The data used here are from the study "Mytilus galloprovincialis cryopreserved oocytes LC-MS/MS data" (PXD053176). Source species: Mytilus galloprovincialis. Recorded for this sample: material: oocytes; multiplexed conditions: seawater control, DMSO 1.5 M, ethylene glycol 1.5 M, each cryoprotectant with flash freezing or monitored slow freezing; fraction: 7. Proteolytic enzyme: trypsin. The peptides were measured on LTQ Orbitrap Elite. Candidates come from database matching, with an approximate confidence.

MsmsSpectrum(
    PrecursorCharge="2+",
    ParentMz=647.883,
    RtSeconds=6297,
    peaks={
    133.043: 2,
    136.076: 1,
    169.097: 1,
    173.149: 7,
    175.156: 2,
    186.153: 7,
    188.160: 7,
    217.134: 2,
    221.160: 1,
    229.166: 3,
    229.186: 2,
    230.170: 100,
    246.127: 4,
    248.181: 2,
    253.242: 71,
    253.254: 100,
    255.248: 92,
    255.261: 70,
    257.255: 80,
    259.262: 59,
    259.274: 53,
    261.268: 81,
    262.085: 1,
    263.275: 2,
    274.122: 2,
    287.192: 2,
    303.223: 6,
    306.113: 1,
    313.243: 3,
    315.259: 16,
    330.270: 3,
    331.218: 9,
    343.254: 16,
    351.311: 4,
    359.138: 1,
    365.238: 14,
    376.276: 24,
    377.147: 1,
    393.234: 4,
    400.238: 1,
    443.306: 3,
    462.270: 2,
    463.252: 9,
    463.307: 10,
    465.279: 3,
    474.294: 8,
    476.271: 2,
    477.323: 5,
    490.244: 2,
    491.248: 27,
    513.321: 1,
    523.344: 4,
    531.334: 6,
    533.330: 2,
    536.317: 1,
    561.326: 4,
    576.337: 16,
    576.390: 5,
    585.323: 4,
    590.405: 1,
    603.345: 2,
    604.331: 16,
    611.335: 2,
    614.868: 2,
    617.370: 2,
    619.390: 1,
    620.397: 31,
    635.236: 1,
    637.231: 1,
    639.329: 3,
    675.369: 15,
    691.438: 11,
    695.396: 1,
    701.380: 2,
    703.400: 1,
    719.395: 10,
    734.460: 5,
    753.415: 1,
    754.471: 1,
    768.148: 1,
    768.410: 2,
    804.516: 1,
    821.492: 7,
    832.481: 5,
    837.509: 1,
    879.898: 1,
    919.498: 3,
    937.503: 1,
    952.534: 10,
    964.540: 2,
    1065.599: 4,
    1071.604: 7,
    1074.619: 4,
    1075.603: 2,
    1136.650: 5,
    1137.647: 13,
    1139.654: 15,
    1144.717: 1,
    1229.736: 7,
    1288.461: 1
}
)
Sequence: (tmt)-TC(cam)IAPFK(tmt) (0.90)
Elemental formula: C54[13C]8H101N11[15N]2O14S
Matched intensity: 23%
Protein: Uncharacterized protein (MGAL_10B041002, A0A8B6F2W4)
Order taken from the database: none
Assigned peaks: 376.276 -> y1, 523.344 -> y2, 620.397 -> y3, 691.438 -> y4, 804.516 -> y5, 964.540 -> y6, 331.218 -> b1, 491.248 -> b2, 604.331 -> b3, 675.369 -> b4, 919.498 -> b6, 303.223 -> a1, 463.252 -> a2, 576.337 -> a3, 133.043 -> Imm-C(cam), 230.170 -> whole tag